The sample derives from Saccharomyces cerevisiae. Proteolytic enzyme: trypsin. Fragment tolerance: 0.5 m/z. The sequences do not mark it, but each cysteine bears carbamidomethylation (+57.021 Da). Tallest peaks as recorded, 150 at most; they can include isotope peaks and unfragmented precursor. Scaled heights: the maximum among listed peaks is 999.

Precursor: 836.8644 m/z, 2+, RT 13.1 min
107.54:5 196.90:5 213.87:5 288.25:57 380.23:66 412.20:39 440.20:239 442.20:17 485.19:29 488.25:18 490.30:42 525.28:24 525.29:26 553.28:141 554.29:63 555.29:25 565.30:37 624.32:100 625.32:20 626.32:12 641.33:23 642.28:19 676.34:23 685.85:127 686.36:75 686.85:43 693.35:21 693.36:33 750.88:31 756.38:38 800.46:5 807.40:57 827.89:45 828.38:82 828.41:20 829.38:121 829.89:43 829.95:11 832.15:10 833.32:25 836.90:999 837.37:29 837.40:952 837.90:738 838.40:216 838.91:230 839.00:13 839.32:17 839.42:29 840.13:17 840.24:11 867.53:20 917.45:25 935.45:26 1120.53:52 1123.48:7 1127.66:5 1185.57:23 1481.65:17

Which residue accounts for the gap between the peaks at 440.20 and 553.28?
Gap: 113.08 | Match: leucine or isoleucine (L/I) | Residue mass: 113.08

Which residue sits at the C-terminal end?
Arginine, i.e. R.

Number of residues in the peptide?
Number of residues: 14.

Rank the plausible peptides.
(+42.01)-MEHLANENSDSDIR (0.99)

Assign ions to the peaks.
y2+ (288.25) | a3+ (412.20) | b3+ (440.20) | y4+ (490.30) | b4+ (553.28) | b4+ 13C (554.29) | b5+ (624.32) | b5+ 13C (625.32) | y12++ (685.85) | b12++ (693.36) | precursor-H2O++ (827.89) | b7+ (867.53) | y8-H2O+ (917.45) | y8+ (935.45) | y10+ (1120.53)

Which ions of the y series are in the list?
y2, y4, y8, y10 and y12.

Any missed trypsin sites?
No missed sites.

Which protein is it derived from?
Protein YNG1 (YNG1, Q08465), residues 1 to 14.